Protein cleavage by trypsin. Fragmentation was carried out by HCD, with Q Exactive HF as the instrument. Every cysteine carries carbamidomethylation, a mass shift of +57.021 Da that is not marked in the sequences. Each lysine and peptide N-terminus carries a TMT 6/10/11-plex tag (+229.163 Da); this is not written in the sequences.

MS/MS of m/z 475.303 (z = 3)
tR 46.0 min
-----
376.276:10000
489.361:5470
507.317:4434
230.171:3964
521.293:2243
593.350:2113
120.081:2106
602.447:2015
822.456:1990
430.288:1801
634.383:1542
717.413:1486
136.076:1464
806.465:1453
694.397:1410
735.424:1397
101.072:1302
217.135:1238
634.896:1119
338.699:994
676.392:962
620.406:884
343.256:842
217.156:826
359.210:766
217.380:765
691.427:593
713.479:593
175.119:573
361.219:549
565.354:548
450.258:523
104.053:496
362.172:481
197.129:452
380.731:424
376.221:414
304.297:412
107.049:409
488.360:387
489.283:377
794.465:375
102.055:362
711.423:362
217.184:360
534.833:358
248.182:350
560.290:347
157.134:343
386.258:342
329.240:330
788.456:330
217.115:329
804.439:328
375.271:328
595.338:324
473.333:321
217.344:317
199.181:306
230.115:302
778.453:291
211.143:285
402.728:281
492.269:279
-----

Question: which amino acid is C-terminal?
Lysine, written K.

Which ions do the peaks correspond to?
101.072 Imm-Q | 136.076 Imm-Y | 230.115 TQ internal | 230.171 intact tag | 343.256 b1 | 361.219 y7³⁺ | 376.276 y1 | 430.288 b2 | 489.361 y2 | 565.354 a3 | 593.350 b3 | 602.447 y3 | 676.392 b4-H2O | 694.397 b4 | 713.479 y4-NH3 | 794.465 a5 | 804.439 b5-H2O | 822.456 b5

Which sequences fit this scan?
{"LSYTQLLK": 0.99}